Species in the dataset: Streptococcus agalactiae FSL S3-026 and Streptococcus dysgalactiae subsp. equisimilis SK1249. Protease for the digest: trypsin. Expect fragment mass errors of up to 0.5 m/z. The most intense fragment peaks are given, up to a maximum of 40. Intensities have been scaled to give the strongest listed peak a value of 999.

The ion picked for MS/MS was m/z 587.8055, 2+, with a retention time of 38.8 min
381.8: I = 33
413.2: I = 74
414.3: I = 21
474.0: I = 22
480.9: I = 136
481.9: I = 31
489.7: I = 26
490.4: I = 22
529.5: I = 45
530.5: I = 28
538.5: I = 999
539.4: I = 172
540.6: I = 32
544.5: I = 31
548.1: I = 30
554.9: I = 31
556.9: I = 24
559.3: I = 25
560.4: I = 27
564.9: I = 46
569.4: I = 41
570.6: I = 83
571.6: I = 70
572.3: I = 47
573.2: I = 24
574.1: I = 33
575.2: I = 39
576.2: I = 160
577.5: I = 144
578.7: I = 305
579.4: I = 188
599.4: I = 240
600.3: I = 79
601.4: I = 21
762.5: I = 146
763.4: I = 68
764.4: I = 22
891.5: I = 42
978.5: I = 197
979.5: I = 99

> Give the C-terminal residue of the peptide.
Lysine [K].

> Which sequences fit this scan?
VPSEYPQNLK
Estimated confidence: high, 90%

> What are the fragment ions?
599.4 -> y5; 762.5 -> y6; 381.8 -> y6^2; 891.5 -> y7; 978.5 -> y8; 538.5 -> y9^2; 413.2 -> b4; 576.2 -> b5; 480.9 -> y8-18^2; 578.7 -> prec-18^2; 414.3 -> b4 iso1; 600.3 -> y5 iso1; 763.4 -> y6 iso1; 979.5 -> y8 iso1